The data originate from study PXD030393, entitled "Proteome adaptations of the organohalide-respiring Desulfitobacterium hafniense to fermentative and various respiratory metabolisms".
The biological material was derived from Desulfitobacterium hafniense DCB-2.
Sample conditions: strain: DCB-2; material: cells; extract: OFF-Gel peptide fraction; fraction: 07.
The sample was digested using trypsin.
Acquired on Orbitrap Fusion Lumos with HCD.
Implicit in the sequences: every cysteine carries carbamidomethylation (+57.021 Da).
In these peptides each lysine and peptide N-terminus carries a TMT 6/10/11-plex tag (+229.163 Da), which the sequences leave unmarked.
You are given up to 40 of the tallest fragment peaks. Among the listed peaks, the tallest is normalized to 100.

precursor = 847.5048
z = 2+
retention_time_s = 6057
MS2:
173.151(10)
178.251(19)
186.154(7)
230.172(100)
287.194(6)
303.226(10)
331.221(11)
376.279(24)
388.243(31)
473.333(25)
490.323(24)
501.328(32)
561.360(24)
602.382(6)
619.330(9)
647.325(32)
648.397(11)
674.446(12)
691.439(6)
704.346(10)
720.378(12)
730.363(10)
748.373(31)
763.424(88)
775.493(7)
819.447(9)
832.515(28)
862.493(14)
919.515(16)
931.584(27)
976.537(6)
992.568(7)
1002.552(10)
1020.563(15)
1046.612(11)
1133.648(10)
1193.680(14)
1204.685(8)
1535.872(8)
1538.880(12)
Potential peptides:
- TGIFDVGTLANK | 99%
Formula: C71[13C]8H130N16[15N]2O22
Cleavages seen: 11 of 11
Peaks accounted for: y_1 +K = 376.28; y_2 +N = 490.32; y_3 +A = 561.36; y_4 +L = 674.45; y_5 +T = 775.49; y_6 +G = 832.52; y_7 +V = 931.58; y_8 +D = 1046.61; y_9 +F = 1193.68; b_1 +T = 331.22; b_2 +G = 388.24; b_3 +I = 501.33; b_4 +F = 648.40; b_5 +D = 763.42; b_6 +V = 862.49; b_7 +G = 919.52; b_8 +T = 1020.56; b_9 +L = 1133.65; b_10 +A = 1204.69; b_8-H2O = 1002.55; a_1 = 303.23; a_3 = 473.33; a_8 = 992.57; intact tag = 230.17